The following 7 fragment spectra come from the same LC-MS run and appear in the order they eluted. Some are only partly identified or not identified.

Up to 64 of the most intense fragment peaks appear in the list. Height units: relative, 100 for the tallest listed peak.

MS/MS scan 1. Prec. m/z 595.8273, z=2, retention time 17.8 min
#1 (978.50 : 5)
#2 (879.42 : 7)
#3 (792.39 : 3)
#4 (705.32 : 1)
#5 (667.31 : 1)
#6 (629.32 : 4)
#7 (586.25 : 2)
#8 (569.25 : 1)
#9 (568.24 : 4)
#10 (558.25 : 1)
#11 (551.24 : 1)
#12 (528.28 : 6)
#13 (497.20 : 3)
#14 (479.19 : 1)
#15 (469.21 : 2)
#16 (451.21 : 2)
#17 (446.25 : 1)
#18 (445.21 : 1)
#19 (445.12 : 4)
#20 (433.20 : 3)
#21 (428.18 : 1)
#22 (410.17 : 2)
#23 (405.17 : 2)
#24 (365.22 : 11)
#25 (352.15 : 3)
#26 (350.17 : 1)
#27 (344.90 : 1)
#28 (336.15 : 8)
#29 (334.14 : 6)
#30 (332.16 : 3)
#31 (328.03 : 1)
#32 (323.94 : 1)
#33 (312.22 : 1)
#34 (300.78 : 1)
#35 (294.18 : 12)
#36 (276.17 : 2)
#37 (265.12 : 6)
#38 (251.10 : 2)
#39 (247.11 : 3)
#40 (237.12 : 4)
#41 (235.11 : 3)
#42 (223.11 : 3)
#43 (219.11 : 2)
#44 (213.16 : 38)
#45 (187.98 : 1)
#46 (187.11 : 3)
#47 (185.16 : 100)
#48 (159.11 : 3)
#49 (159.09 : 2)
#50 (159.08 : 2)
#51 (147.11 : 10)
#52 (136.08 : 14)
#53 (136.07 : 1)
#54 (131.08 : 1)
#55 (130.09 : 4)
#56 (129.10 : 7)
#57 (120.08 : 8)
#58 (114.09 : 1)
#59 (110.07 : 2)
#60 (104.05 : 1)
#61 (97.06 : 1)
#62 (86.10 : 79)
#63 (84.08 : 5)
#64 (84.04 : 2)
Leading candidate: VIVSYTYAFK
Confidence: high, 99%
Identified fragments:
147.11: y1
294.18: y2
365.22: y3
528.28: y4
629.32: y5
792.39: y6
879.42: y7
978.50: y8
213.16: b2
312.22: b3
129.10: y1-H2O
130.09: y1-NH3
276.17: y2-H2O
185.16: a2
159.11: internal-VS-CO
187.11: internal-VS
219.11: internal-AF
223.11: internal-SY-CO
235.11: internal-YA
237.12: internal-YT-CO
247.11: internal-YT-H2O
251.10: internal-SY
265.12: internal-YT
332.16: internal-VSY-H2O
334.14: internal-SYT-H2O
336.15: internal-TYA
350.17: internal-VSY
352.15: internal-SYT
410.17: internal-YTY-H2O
428.18: internal-YTY
451.21: internal-VSYT
84.08: immonium K-NH3
86.10: immonium L/I
120.08: immonium F
136.08: immonium Y

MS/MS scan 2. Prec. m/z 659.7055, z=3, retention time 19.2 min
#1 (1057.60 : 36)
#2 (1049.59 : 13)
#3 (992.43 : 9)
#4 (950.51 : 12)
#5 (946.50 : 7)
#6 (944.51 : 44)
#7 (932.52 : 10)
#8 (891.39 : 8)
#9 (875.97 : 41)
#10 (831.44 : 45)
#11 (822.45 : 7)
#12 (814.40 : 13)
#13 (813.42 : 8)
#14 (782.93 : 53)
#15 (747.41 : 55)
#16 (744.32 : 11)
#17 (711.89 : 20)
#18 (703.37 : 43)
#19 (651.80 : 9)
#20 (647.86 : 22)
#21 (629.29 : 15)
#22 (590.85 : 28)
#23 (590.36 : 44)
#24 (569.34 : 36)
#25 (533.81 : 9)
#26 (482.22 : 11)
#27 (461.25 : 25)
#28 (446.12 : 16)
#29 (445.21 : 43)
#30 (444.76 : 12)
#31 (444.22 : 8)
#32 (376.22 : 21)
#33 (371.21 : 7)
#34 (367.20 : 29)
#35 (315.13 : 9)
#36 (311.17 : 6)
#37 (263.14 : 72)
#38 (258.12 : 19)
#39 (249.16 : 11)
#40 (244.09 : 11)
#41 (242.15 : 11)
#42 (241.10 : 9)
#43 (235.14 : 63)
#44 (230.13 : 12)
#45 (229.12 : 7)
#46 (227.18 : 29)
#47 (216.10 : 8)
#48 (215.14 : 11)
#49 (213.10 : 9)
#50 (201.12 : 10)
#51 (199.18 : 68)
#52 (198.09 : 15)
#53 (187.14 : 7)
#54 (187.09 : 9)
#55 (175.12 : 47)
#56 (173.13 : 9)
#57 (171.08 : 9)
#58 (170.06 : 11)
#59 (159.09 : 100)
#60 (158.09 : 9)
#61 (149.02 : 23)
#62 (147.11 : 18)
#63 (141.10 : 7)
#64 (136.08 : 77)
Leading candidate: ILWAAQDIVQNRPPLSR
Confidence: high, 99%
Identified fragments:
175.12: y1
569.34: y5
533.81: y9++
647.86: y11++
711.89: y12++
747.41: y13++
782.93: y14++
875.97: y15++
932.52: y16++
227.18: b2
158.09: y1-NH3
950.51: y8-NH3
1049.59: y9-NH3
703.37: y12-NH3++
199.18: a2
173.13: internal-LS-CO
201.12: internal-LS
216.10: internal-QD-CO
229.12: internal-DI
230.13: internal-WA-CO
244.09: internal-QD
258.12: internal-WA
315.13: internal-AQD
371.21: internal-LWA
159.09: immonium W

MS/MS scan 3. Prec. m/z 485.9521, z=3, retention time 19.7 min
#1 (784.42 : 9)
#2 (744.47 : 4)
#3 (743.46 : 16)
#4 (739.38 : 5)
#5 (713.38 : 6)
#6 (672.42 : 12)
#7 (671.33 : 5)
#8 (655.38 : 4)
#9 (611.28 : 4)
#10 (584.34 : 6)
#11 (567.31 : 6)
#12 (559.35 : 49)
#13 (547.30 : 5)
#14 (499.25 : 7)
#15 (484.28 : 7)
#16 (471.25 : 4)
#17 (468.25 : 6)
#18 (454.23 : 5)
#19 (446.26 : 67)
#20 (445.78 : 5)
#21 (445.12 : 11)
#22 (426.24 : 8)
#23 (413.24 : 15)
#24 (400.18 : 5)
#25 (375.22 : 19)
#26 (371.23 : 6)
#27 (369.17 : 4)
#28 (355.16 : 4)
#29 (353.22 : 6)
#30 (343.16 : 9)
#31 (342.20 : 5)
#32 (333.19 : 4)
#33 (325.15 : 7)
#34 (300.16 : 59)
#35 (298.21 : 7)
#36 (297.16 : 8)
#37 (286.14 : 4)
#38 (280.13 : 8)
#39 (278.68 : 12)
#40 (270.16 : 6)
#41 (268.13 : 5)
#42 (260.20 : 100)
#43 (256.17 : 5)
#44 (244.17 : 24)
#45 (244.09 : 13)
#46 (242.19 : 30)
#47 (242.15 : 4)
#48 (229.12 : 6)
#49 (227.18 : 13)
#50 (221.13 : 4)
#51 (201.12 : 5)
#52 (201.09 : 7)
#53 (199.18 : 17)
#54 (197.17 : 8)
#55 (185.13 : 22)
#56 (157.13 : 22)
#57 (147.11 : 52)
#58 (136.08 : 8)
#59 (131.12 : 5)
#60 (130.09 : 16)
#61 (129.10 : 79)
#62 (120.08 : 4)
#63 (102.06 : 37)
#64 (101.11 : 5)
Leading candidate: LKENVEALIADLK
Confidence: high, 99%
Identified fragments:
147.11: y1
260.20: y2
375.22: y3
446.26: y4
559.35: y5
672.42: y6
743.46: y7
242.19: b2
371.23: b3
584.34: b5
713.38: b6
784.42: b7
655.38: b12++
129.10: y1-H2O
130.09: y1-NH3
353.22: b3-H2O
468.25: b4-NH3
567.31: b5-NH3
157.13: internal-AL-CO
185.13: internal-AL
199.18: internal-LI-CO
201.09: internal-EA
201.12: internal-VE-CO
227.18: internal-LI
229.12: internal-VE
244.09: internal-EN
298.21: internal-ALI
300.16: internal-VEA
325.15: internal-ENV-H2O
343.16: internal-ENV
413.24: internal-VEAL
471.25: internal-KENV
101.11: immonium K
102.06: immonium E

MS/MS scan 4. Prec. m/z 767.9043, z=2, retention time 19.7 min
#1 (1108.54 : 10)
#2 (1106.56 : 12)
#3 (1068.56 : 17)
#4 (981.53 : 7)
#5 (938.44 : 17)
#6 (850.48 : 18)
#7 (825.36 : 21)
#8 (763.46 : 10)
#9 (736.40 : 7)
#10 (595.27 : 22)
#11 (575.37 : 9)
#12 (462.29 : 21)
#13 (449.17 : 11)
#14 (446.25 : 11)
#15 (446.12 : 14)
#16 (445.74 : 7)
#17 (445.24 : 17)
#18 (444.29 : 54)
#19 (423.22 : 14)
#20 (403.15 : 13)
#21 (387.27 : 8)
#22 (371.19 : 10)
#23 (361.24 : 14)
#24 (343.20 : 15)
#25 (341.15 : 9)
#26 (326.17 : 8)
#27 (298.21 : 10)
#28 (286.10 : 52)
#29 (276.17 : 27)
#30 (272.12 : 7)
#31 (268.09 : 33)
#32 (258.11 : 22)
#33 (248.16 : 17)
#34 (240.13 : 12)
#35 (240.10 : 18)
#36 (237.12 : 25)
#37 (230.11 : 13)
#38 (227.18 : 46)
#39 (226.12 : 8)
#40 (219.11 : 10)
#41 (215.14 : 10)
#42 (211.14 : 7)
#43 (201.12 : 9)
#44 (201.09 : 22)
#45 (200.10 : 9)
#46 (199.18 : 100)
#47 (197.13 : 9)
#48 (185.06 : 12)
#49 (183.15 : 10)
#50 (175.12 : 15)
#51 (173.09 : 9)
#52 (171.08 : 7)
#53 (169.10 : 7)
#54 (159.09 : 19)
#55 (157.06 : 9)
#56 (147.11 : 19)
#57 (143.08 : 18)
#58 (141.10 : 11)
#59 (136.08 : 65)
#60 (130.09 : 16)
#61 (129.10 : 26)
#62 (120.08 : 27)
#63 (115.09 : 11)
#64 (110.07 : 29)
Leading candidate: LIAEGLITEGDFEK
Confidence: high, 99%
Identified fragments:
147.11: y1
423.22: y3
595.27: y5
825.36: y7
938.44: y8
1108.54: y10
227.18: b2
298.21: b3
129.10: y1-H2O
130.09: y1-NH3
199.18: a2
240.10: internal-AEG-H2O
258.11: internal-AEG
371.19: internal-IAEG
403.15: internal-TEGD
449.17: internal-EGDF
120.08: immonium F
Probable co-eluting peptide: DSTYSMSSTLTLTK, 2+, precursor 767.87. Ions: y2 248.16, y3 361.24, y4 462.29, y5 575.37, y7 763.46, y8 850.48, y9 981.53, y10 1068.56

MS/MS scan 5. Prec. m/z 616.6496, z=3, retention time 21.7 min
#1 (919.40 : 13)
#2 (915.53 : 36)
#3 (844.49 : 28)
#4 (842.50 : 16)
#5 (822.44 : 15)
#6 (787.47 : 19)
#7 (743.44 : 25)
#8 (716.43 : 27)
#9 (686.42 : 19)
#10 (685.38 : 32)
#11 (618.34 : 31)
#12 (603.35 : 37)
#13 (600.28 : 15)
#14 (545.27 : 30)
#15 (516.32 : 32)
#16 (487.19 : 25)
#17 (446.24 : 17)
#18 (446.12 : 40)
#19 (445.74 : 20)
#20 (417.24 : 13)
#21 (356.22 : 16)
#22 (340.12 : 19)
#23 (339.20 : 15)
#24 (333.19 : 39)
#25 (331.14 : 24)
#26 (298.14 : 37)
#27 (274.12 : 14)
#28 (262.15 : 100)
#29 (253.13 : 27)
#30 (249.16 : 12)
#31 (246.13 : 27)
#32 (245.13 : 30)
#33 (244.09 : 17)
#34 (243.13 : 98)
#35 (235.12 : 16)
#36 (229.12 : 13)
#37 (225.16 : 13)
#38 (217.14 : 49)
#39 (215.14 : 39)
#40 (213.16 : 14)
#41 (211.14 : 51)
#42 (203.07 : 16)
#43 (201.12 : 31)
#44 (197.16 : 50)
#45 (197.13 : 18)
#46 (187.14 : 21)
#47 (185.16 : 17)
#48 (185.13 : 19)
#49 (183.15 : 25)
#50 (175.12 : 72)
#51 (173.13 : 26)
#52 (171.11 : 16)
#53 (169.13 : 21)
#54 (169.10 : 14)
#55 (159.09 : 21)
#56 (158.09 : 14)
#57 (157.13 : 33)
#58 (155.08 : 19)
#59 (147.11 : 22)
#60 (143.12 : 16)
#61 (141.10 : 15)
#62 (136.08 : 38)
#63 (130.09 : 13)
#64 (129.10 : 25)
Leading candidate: DSHFIFGDAATAVVLER
Confidence: low, 45%
Other possibilities: DSHFIFGDAATAVVIER [low, 45%]
I/L variants: identical fragment masses.
Identified fragments for the leading candidate:
175.12: y1
417.24: y3
516.32: y4
686.42: y6
787.47: y7
203.07: b2
340.12: b3
487.19: b4
600.28: b5
919.40: b8
158.09: y1-NH3

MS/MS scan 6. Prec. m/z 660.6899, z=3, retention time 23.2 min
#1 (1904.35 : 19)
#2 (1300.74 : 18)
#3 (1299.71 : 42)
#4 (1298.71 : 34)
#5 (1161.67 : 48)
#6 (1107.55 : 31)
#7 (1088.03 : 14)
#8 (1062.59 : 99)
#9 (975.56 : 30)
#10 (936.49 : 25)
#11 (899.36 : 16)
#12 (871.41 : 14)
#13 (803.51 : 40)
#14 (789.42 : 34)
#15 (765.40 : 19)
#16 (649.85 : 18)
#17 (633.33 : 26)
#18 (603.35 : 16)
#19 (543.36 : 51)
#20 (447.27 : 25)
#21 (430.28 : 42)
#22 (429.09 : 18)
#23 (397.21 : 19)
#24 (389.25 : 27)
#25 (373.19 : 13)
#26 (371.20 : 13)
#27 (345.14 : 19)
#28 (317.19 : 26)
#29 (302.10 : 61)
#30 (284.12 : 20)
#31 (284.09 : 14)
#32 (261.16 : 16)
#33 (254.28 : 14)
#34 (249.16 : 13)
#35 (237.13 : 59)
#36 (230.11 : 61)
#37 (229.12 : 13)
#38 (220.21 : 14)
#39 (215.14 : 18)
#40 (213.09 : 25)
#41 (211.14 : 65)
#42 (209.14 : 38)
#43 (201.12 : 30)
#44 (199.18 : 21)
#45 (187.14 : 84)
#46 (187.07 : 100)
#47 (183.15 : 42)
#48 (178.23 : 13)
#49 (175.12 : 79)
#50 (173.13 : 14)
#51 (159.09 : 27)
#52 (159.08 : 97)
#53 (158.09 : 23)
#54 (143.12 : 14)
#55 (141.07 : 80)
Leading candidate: GEDAPLVHVSGDFLLIAAR
Confidence: high, 99%
Identified fragments:
175.12: y1
317.19: y3
430.28: y4
543.36: y5
803.51: y7
975.56: y9
1062.59: y10
1161.67: y11
1298.71: y12
649.85: y12++
187.07: b2
302.10: b3
158.09: y1-NH3
284.09: b3-H2O
159.08: a2
183.15: internal-PL-CO
209.14: internal-VH-CO
211.14: internal-PL
237.13: internal-VH
261.16: internal-FL
284.12: internal-DAP
397.21: internal-DAPL
447.27: internal-PLVH
1299.71: y12 13C

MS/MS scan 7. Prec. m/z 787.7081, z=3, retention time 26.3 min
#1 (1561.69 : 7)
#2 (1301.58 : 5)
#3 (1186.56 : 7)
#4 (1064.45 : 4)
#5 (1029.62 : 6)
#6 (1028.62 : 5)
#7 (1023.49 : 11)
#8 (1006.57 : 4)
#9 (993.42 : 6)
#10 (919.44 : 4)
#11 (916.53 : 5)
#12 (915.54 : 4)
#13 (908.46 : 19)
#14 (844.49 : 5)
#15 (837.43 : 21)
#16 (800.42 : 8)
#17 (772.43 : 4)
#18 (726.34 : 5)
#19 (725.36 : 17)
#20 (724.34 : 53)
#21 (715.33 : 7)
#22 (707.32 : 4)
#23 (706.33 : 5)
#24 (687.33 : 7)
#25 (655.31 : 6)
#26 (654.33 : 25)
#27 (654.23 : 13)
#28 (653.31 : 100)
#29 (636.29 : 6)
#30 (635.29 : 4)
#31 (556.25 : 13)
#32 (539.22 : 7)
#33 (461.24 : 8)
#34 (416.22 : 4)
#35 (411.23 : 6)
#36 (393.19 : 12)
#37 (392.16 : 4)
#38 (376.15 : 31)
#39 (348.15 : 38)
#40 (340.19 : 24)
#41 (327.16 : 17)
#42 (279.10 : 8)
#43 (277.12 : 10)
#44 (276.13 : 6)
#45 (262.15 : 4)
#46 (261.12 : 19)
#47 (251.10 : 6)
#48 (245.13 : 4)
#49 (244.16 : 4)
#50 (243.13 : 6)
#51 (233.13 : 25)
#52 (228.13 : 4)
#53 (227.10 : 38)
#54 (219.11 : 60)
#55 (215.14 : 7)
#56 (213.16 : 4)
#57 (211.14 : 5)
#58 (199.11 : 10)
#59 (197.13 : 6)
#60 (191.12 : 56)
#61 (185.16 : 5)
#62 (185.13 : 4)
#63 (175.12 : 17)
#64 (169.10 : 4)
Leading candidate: AFELPELPYDYDALAPYMSR
Confidence: high, 99%
Identified fragments:
175.12: y1
262.15: y2
393.19: y3
556.25: y4
653.31: y5
327.16: y5++
724.34: y6
837.43: y7
908.46: y8
1023.49: y9
1186.56: y10
1301.58: y11
1561.69: y13
219.11: b2
348.15: b3
461.24: b4
687.33: b6
800.42: b7
245.13: y2-NH3
635.29: y5-H2O
706.33: y6-H2O
707.32: y6-NH3
191.12: a2
772.43: a7
169.10: internal-AP
185.13: internal-AL
199.11: internal-PE-CO
211.14: internal-LP
215.14: internal-EL-CO
227.10: internal-PE
233.13: internal-PY-CO
243.13: internal-EL
251.10: internal-YD-CO
261.12: internal-PY
277.12: internal-FE
279.10: internal-YD
340.19: internal-ELP
376.15: internal-PYD
392.16: internal-PYM
539.22: internal-PYDY
715.33: internal-PELPYD

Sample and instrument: Cleavage enzyme: trypsin. Fragmentation by HCD; spectra measured on Q Exactive.